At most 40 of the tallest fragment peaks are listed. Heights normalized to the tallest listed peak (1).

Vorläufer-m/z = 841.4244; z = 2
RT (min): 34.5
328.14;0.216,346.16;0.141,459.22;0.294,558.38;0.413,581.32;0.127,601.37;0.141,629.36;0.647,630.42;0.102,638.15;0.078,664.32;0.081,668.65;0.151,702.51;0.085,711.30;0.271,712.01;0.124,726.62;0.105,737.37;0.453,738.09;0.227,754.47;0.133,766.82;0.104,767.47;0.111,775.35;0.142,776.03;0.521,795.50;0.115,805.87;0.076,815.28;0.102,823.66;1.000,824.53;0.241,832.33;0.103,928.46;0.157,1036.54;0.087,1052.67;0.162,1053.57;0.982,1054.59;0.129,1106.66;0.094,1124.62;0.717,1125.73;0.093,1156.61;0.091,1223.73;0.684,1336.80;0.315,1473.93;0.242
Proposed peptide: AHHIVAPSDNNK[+8.0142]EEL, probability 99%
Mods: a heavy SILAC label on K12
Calculated monoisotopic mass: 1680.8311 Da
Precursor mass error: +1.9 ppm
Explained intensity: 71%
Bonds covered: 10 of 14
Peak identities: 1053.57 (y9), 1124.62 (y10), 1223.73 (y11), 629.36 (b6), 776.03 (b14++), 737.37 (y13++), 558.38 (b5), 1336.80 (y12), 459.22 (b4), 1473.93 (y13), 328.14 (b3-H2O), 928.46 (b9), 346.16 (b3), 601.37 (a6), 754.47 (y6), 1054.59 (y9 iso1), 795.50 (b8-H2O), 726.62 (b7), 832.33 (prec-H2O++), 630.42 (b6 iso1), 1106.66 (y10-H2O), 1125.73 (y10 iso1), 1156.61 (b11), 1036.54 (y9-NH3), 638.15 (b12-H2O++), 805.87 (y14++)

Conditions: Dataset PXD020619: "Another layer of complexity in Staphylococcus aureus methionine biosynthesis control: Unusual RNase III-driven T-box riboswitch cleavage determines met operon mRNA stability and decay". Organism(s): Staphylococcus aureus subsp. aureus str. Newman. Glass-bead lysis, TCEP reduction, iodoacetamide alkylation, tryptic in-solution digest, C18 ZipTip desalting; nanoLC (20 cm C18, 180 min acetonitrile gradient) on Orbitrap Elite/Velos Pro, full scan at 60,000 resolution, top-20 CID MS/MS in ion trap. Protein cleavage by trypsin. Ions fragmented via CID. Expect fragment mass errors of up to 0.5 m/z.